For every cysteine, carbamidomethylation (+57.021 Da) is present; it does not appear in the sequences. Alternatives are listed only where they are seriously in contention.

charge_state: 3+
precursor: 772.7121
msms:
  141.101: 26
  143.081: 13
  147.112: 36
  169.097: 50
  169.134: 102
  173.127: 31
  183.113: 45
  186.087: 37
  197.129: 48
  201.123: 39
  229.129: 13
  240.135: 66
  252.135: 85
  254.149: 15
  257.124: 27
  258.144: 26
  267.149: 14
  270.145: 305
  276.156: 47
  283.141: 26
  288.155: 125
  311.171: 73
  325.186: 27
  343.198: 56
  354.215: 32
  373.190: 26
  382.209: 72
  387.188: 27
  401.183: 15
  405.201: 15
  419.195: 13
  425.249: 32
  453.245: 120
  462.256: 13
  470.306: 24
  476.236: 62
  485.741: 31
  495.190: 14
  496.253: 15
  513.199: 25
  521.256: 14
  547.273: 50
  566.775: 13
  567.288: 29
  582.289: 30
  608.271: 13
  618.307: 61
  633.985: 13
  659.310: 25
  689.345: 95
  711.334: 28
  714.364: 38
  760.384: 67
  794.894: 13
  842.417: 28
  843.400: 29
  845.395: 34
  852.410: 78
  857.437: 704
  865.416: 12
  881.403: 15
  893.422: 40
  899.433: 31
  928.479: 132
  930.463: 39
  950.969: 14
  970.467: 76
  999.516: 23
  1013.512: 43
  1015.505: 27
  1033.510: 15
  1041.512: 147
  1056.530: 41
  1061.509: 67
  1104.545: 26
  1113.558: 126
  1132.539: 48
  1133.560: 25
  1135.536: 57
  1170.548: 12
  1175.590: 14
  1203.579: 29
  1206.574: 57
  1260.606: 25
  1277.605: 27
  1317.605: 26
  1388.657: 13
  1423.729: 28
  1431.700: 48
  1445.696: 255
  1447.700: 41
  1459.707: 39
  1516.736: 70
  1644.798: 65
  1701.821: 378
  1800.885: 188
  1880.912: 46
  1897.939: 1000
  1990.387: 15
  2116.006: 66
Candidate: unassigned

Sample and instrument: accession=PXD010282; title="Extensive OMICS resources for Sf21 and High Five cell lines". Species listed for the study: Spodoptera frugiperda and Trichoplusia ni. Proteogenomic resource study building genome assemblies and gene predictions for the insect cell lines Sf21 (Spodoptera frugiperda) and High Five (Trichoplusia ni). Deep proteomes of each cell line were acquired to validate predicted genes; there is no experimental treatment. Recorded for this sample: strain: High Five; material: cells; extract: tryptic peptides, high pH reversed-phase prefractionated; method: MaxQuant Andromeda peak list, HCD FTMS. Proteins were proteolysed with trypsin. Multiply charged fragments may be listed at their singly charged m/z, since the data were charge-deconvoluted.